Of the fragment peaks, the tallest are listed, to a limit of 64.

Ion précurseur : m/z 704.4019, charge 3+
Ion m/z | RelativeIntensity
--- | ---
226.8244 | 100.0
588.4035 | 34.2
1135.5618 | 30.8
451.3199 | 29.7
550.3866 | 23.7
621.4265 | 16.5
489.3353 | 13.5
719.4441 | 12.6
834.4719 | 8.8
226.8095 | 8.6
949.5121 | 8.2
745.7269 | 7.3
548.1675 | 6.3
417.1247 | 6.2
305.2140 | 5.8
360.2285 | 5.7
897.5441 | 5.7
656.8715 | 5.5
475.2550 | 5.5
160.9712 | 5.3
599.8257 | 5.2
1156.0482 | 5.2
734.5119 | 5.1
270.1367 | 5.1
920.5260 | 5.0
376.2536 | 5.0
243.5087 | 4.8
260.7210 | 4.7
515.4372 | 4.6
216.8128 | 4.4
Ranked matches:
  [TMTpro]-AIVMDDADLELAVK[TMTpro] (high, 99%)
Mods: a TMTpro tag on the N-terminus and a TMTpro tag on K14
Elemental formula: C81[13C]14H161N17[15N]4O29S
Theoretical neutral mass: 2110.1841 Da
Cleavages seen: 10 of 13
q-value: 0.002
Measured neutral mass: 2110.184 Da
Peptide ends: one end was not made by the enzyme
What each peak is: whole tag at 305.2140; b1 at 376.2536; int(DDAD) at 417.1247; y1 at 451.3199; b2 at 489.3353; y2 at 550.3866; b3 at 588.4035; y3 at 621.4265; b4 at 719.4441; y4 at 734.5119; b5 at 834.4719; b8 at 1135.5618

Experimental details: Digestion was done with trypsin. Run on Orbitrap Fusion Lumos.